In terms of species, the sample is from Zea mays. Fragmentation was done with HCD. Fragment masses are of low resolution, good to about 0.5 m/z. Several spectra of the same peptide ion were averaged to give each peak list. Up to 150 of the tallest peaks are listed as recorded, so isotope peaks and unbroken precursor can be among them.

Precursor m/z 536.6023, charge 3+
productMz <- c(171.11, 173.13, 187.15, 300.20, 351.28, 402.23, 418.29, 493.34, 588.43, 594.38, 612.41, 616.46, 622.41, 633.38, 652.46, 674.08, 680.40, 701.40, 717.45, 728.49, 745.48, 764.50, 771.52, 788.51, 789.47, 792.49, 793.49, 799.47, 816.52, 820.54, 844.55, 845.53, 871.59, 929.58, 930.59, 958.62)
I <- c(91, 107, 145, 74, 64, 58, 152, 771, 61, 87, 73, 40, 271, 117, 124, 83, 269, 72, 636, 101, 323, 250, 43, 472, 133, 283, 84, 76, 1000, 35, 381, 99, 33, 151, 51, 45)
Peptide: NFRPDSVLGEGGFGR
Estimated confidence: 99%
Formula: C70H106N22O22
Share of listed intensity explained: 54%
Bonds covered: 6 of 14
Marked peaks: 418.29 is b3+, 493.34 is y5+, 612.41 is b5-H2O+, 622.41 is y6+, 674.08 is y13++, 717.45 is b6+ or b14++, 792.49 is y8+, 793.49 is y8+ M+1, 799.47 is b7-NH3+, 816.52 is b7+, 929.58 is b8+, 930.59 is b8+ M+1, 958.62 is a9+